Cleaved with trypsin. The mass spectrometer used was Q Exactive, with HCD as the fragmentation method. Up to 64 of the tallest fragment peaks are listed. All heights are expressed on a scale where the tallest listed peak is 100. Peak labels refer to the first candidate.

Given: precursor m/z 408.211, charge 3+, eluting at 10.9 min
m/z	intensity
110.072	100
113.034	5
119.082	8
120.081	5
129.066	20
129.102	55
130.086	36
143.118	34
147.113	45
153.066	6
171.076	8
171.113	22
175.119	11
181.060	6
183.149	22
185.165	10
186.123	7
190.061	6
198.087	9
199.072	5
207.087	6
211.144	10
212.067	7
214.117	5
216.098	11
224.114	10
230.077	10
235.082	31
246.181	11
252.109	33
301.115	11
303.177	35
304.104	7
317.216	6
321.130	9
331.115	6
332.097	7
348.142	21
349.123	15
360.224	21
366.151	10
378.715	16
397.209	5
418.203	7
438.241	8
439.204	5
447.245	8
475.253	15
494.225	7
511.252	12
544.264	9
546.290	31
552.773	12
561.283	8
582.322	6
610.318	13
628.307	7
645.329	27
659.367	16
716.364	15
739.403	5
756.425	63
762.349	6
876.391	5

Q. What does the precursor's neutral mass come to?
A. 1221.611 Da, from (m/z − 1.00728) × 3.

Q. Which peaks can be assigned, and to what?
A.
147.11 y1
246.18 y2
360.22 y3
475.25 y4
546.29 y5
659.37 y6
756.43 y7
378.72 y7^2
447.25 y8^2
561.28 y10^2
216.10 b2
129.10 y1-H2O
130.09 y1-NH3
739.40 y7-NH3
438.24 y8-H2O^2
552.77 y10-NH3^2
198.09 b2-H2O
199.07 b2-NH3
183.15 internal PL-CO
186.12 internal NV-CO
211.14 internal PL
214.12 internal NV
224.11 internal NH-CO
230.08 internal DN
252.11 internal NH
301.12 internal ADN
366.15 internal NNH
397.21 internal PLAD
511.25 internal PLADN
610.32 internal PLADNV
110.07 immonium H

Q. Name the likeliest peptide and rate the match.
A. TNNHPLADNVK
Confidence: confident, 99%

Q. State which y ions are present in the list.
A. y1, y2, y3, y4, y5, y6, y7, y8 and y10.